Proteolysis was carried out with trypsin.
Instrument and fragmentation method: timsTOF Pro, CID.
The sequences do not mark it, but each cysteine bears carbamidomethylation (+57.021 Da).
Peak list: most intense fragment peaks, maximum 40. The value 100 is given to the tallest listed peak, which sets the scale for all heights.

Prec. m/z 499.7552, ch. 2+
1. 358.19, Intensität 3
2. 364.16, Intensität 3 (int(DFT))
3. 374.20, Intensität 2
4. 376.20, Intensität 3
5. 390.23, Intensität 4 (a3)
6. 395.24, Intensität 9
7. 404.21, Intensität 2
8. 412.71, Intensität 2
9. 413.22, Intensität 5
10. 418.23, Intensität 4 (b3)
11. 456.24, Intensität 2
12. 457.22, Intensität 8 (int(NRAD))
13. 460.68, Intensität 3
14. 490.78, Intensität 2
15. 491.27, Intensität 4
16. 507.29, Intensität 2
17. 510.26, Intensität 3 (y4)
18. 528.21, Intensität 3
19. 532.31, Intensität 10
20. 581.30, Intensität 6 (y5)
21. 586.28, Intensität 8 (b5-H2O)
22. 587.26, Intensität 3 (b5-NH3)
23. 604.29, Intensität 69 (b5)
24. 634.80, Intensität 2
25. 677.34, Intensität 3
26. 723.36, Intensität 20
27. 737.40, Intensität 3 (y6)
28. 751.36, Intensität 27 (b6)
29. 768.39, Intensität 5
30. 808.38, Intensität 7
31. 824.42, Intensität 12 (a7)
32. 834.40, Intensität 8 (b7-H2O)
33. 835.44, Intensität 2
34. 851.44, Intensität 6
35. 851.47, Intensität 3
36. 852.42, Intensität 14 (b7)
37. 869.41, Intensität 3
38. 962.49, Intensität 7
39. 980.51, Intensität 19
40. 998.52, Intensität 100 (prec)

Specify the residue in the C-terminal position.
Lysine [K].

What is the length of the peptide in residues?
8 amino acid residues.

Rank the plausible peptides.
FNRADFTK [99%]

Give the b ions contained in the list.
b3, b5, b6 and b7.